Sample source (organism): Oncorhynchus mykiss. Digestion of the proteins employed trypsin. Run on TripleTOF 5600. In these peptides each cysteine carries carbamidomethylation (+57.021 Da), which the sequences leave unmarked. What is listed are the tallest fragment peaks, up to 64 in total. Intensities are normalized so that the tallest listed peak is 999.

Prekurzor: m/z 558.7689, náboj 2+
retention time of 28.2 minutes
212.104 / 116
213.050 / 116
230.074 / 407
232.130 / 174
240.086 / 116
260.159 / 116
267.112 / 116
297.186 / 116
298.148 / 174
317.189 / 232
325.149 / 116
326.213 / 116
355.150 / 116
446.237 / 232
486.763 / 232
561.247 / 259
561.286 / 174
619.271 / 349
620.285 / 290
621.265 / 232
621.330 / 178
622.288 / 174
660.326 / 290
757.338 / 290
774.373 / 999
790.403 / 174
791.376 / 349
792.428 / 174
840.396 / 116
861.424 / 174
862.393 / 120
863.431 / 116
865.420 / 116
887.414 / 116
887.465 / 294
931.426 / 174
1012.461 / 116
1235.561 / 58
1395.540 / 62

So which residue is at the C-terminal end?
Arginine, symbol R.

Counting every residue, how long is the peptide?
10 amino acid residues.

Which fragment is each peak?
ion	m/z
b2-NH3	213.05
b2	230.07
y3	317.19
b3-H2O	325.15
y4	446.24
y6	660.33
y7-NH3	757.34
y7	774.37
y8	887.47

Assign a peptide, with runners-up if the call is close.
DNINVDEAAR (0.99)